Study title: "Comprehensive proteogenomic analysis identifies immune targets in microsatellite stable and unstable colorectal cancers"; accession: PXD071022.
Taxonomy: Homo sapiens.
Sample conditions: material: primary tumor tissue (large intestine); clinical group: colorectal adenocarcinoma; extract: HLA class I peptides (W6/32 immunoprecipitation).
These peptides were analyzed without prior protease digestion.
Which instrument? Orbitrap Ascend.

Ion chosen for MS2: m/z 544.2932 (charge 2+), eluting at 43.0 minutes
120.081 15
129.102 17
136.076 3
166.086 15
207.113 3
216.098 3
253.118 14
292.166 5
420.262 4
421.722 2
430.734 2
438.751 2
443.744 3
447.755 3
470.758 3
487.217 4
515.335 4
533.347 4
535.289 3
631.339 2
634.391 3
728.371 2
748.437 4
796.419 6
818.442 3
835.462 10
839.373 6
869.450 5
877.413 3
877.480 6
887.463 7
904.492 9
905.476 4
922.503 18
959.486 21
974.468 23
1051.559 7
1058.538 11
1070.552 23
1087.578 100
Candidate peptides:
  KYKITNSSF (confident)
Molecular formula: C50H78N12O15
Monoisotopic mass: 1086.5710 Da
Bonds covered: 8 of 8
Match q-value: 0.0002
Protein's organism: Homo sapiens
Measured neutral mass: 1086.572 Da
Fragment annotation: 1087.578 is p; 959.486 is y8; 922.503 is b8; 120.081 is Imm-F; 166.086 is y1; 253.118 is y2; 835.462 is b7; 904.492 is b8-H2O; 796.419 is y7; 292.166 is b2; 748.437 is b6; 420.262 is b3; 533.347 is b4; 515.335 is b4-H2O; 905.476 is b8-NH3; 818.442 is b7-NH3; 136.076 is Imm-Y; 634.391 is b5; 535.289 is p-H2O 2+